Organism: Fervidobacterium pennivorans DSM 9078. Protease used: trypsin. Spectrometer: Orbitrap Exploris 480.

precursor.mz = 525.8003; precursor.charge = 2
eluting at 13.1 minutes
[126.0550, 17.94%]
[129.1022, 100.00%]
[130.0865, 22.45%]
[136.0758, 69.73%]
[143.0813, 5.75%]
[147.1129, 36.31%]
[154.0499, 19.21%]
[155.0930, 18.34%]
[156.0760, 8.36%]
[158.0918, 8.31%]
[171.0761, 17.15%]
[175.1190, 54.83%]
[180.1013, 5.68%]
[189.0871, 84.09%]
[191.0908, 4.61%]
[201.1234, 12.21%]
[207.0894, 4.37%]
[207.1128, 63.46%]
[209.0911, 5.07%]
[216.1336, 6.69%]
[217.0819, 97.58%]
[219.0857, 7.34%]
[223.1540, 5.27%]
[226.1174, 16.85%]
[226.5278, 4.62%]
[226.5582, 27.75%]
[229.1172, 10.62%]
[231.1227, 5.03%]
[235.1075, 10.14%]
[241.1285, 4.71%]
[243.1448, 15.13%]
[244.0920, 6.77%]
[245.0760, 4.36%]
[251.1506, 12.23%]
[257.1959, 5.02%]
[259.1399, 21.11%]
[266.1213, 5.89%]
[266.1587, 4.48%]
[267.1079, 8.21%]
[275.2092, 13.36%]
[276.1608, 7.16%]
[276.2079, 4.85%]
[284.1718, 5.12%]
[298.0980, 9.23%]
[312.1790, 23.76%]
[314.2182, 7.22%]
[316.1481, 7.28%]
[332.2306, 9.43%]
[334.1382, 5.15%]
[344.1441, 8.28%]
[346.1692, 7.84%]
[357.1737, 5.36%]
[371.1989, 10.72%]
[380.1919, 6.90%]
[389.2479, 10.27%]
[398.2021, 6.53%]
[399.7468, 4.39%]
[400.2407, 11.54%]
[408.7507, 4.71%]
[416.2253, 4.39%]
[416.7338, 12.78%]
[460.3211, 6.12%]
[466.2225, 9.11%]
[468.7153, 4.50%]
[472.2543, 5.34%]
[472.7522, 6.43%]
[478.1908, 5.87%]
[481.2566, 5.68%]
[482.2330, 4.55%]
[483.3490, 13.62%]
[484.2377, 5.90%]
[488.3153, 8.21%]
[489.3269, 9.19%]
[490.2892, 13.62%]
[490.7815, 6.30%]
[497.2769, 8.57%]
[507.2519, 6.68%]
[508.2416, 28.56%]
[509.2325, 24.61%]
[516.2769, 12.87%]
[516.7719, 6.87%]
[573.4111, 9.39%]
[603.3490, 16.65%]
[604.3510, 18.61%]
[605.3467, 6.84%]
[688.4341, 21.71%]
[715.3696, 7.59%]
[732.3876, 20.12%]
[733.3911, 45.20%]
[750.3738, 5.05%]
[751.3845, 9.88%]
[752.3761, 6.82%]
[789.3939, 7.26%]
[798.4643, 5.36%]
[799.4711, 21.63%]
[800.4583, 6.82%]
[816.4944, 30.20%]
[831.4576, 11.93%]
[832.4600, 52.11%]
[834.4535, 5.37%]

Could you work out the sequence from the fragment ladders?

From precursor m/z 525.8003 and charge 2+, the neutral mass comes to 1049.586 Da.

Stepping through the y ions from the C-terminus, beginning from water plus a proton (19.018):
y1 147.1129: +128.0951 = K
y2 275.2092: +128.0963 = K
y3 332.2306: +57.0214 = G
y4 460.3211: +128.0905 = K
y5 573.4111: +113.0900 = L/I
y6 688.4341: +115.0230 = D
y7 816.4944: +128.0603 = Q
Final y -> MH+: 234.10 = a mass that would fit A + Y, or F + S, or H + P

b ladder, read from the N-terminal end, beginning with a proton (1.007):
b2 235.1075: +234.1002 = a mass that would fit A + Y, or F + S, or H + P
b4 478.1908: +243.0833 = a mass that would fit D + Q, or E + N, or G + W

From these steps alone: [234.1002]QDLKGKK. Read L as L or I.

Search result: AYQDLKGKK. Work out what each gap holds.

234.1002 Da is AY, whose residues add up to 234.100.
Peptide mass: 1049.587 Da (calculated).

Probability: 0.99
What each peak is: 129.1022 [y1-H2O], 136.0758 [Y immonium], 207.1128 [a2], 147.1129 [y1], 816.4944 [y7], 130.0865 [y1-NH3], 688.4341 [y6], 799.4711 [y7-NH3], 490.2892 [y8^2+], 275.2092 [y2], 400.2407 [y7-NH3^2+], 235.1075 [b2], 332.2306 [y3], 573.4111 [y5], 314.2182 [y3-H2O], 380.1919 [b7-NH3^2+], 460.3211 [y4], 478.1908 [b4], 257.1959 [y2-H2O], 408.7507 [y7^2+], 399.7468 [y7-H2O^2+]